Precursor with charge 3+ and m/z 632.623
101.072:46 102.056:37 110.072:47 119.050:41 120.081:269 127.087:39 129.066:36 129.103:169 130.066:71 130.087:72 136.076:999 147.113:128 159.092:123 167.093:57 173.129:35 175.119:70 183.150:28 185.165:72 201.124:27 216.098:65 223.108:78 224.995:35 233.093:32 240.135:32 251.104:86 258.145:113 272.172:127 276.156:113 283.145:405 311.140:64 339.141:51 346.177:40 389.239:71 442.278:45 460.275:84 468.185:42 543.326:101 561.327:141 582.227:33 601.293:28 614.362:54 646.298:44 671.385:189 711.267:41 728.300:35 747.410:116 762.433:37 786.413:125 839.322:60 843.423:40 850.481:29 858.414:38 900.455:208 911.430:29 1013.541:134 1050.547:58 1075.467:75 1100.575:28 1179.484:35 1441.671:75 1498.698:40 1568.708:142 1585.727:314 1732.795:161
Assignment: YFSGH[+57.0215]ENEQWTAIEK 60%
Precursor neutral mass: 1894.847 Da
Peak identities:
* 101.072 = immonium Q
* 102.056 = immonium E
* 110.072 = immonium H
* 120.081 = immonium F
* 129.103 = y1-H2O
* 130.066 = y2-NH3++
* 130.087 = y1-NH3
* 136.076 = immonium Y
* 147.113 = y1
* 159.092 = immonium W
* 258.145 = y2-H2O
* 276.156 = y2
* 283.145 = a2
* 311.140 = b2
* 339.141 = int(SGH[+57.0215])
* 389.239 = y3
* 460.275 = y4
* 468.185 = int(SGH[+57.0215]E)
* 561.327 = y5
* 747.410 = y6
* 1441.671 = y11
* 1498.698 = y12
* 1568.708 = y13-NH3
* 1585.727 = y13
* 1732.795 = y14

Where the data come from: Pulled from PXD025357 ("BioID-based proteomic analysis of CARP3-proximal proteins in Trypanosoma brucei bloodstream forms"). The material is from Trypanosoma brucei. Experimental condition: material: cells; time: bloodstream form. The proteins underwent trypsin digestion. What were the spectra measured on? Q Exactive. These are deconvoluted peaks, so an ion of higher charge, the precursor included, can appear at its 1+ m/z.